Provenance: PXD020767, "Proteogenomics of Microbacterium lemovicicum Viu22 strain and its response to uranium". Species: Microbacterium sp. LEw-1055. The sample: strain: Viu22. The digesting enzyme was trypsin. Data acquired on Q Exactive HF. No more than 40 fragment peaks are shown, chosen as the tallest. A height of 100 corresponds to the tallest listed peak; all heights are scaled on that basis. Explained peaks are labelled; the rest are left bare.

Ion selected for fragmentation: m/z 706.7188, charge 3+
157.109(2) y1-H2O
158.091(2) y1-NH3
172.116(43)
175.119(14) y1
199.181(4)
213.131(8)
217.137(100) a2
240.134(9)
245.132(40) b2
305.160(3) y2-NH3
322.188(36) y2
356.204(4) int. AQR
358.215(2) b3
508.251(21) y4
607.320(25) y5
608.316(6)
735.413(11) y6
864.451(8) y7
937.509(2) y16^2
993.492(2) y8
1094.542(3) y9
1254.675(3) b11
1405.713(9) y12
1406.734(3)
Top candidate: MLIAQRPTLTEEKVGEFR
Confidence: firm
Formula: C93H156N26O28S
Theoretical neutral mass: 2117.1303 Da
Share of listed intensity explained: 80%
Cleavages seen: 11 of 17
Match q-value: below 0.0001
Protein: DNA-directed RNA polymerase subunit alpha (rpoA, A0A147EWD2)
Residues: 1-18
Neutral mass: 2117.135 Da